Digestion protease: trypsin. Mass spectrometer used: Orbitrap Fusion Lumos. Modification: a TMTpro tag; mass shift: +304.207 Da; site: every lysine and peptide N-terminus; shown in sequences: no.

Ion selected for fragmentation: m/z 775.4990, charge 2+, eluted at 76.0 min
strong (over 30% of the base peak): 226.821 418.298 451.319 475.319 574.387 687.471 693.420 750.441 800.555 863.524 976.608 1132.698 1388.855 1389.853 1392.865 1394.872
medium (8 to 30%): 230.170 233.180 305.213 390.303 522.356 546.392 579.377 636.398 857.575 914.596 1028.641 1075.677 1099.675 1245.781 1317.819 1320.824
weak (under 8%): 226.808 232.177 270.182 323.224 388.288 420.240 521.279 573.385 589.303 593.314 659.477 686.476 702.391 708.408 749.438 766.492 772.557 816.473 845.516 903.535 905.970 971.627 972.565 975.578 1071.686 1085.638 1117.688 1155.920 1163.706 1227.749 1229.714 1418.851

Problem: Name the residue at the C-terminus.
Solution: Lysine [K].

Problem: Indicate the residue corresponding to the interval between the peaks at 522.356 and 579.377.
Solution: The separation is 57.021, consistent with glycine (G) at residue mass 57.021.

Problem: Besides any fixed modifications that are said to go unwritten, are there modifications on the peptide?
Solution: No modifications to list.

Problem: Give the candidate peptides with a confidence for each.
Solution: IGVILGGGGAK [99%]

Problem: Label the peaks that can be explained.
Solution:
ion	m/z
int GVI	270.182
tag ion	305.213
a1	390.303
b1	418.298
y1	451.319
b2	475.319
y2	522.356
a3	546.392
b3	574.387
y3	579.377
y4	636.398
a4	659.477
b4	687.471
y5	693.420
y6	750.441
p-H2O²⁺	766.492
a5	772.557
b5	800.555
b6	857.575
y7	863.524
b7	914.596
b8	971.627
y8	976.608
b9	1028.641
a10	1071.686
y9	1075.677
b10	1099.675
y10	1132.698

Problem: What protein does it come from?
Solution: Alpha-beta hydrolase superfamily protein (Bd0201, Q6MR93), residues 70 to 80.

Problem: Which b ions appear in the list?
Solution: b1, b2, b3, b4, b5, b6, b7, b8, b9 and b10.

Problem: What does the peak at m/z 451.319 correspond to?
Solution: You are looking at y1 at m/z 451.319, which corresponds to the last residue (K), charge 1+.